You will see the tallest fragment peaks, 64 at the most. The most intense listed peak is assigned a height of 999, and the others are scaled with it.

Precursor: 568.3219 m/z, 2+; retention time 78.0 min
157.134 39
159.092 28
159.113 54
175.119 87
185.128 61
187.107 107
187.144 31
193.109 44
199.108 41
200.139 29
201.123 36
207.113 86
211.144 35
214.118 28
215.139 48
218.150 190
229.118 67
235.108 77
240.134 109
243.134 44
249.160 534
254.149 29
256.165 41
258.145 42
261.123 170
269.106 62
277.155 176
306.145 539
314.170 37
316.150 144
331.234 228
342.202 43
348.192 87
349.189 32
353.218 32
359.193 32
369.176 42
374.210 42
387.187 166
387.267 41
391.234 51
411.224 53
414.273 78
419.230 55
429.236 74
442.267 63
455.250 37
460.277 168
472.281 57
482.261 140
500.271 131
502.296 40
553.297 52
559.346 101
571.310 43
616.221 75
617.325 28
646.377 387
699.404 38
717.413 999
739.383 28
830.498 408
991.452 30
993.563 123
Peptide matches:
1. AAYLASVELAK: almost certain
Monoisotopic mass: 1134.6285 Da
Explained intensity: 77%
Bonds covered: 8 of 10
From protein: Vitamin B12-dependent ribonucleotide reductase (SPO3194, Q5LNK9)
Location: 377-387
Organism: Ruegeria pomeroyi
Interpreted peaks:
157.134	internal-LA-CO
159.113	internal-SV-CO
185.128	internal-LA
187.107	internal-SV
200.139	y2-H2O+
201.123	y2-NH3+
207.113	internal-AY-CO
215.139	internal-EL-CO
218.150	y2+
229.118	internal-VE
235.108	internal-AY
240.134	internal-ASV-H2O
243.134	internal-EL
249.160	internal-YL-CO
258.145	internal-ASV
277.155	internal-YL
306.145	b3+
314.170	internal-ELA
316.150	internal-SVE
331.234	y3+
342.202	internal-VEL
348.192	internal-AYL
387.187	internal-ASVE
391.234	a4+
419.230	b4+
429.236	internal-SVEL
442.267	y4-H2O+
460.277	y4+
559.346	y5+
646.377	y6+
699.404	y7-H2O+
717.413	y7+
830.498	y8+
993.563	y9+
Another precursor seems to contribute: HMMTDLTPEKDGQINHNMEDDVIR, charge 5, m/z 568.66; its peaks: y1+ 175.119, b2+ 269.106, y4+ 502.296, b5+ 616.221, y5+ 617.325, y8+ 991.452

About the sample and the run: The study's record names Alteromonas macleodii and Ruegeria pomeroyi DSS-3. Conditions of this sample: strain: DSS-3; material: cells; medium: glucose + acetate. Enzyme: trypsin. Analysis was carried out on Orbitrap Fusion.